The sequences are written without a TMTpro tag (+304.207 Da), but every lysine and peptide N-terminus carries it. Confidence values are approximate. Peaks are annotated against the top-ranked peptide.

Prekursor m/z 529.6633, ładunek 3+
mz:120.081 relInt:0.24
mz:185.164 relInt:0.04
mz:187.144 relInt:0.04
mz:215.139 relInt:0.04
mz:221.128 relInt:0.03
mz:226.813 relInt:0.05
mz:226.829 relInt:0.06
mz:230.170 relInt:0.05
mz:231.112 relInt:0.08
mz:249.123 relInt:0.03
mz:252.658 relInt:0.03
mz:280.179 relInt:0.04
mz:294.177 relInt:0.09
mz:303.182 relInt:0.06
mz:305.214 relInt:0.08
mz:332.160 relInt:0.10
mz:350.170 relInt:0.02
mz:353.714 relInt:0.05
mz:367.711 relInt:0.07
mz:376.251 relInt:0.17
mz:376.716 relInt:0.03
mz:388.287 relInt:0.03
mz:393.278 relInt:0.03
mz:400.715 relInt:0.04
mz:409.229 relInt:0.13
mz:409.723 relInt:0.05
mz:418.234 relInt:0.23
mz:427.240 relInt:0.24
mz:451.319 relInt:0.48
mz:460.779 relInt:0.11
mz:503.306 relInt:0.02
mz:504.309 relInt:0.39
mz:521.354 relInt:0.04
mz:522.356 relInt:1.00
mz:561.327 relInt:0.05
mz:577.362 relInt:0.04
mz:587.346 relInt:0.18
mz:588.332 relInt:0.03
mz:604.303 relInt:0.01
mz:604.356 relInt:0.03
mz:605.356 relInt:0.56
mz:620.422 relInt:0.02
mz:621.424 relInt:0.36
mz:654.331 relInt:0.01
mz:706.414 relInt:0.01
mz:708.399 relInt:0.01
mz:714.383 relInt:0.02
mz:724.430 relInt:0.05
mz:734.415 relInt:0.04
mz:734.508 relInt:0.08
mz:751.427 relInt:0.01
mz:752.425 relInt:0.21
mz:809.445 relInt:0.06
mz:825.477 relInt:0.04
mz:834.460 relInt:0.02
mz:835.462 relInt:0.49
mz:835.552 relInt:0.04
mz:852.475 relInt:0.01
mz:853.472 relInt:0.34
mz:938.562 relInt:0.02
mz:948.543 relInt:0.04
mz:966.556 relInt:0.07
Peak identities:
451.32	y(1) +K
522.36	y(2) +A
621.42	y(3) +V
734.51	y(4) +L
835.55	y(5) +T
376.25	b(1) +A
504.31	b(2) +Q
605.36	b(3) +T
752.43	b(4) +F
853.47	b(5) +T
966.56	b(6) +L
587.35	b(3)-H2O
588.33	b(3)-NH3
734.42	b(4)-H2O
835.46	b(5)-H2O
948.54	b(6)-H2O
577.36	a(3)
724.43	a(4)
825.48	a(5)
938.56	a(6)
187.14	internal-TL-CO
215.14	internal-TL
221.13	internal-TF-CO
231.11	internal-TF-H2O
249.12	internal-TF
332.16	internal-TFT-H2O
350.17	internal-TFT
120.08	imm F
305.21	intact tag
Assignment: AQTFTLVAK (prob. 0.99)
PTMs: only the fixed ones
Chemical formula: C61[13C]14H125N13[15N]4O19
Monoisotopic mass: 1585.9689 Da
Precursor mass error: -0.5 ppm
Explained intensity: 75%
Bond coverage: 8 of 8
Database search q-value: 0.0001
Order not shown by the fragments: none

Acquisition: Digest: trypsin. Mass spectrometer used: Orbitrap Fusion Lumos.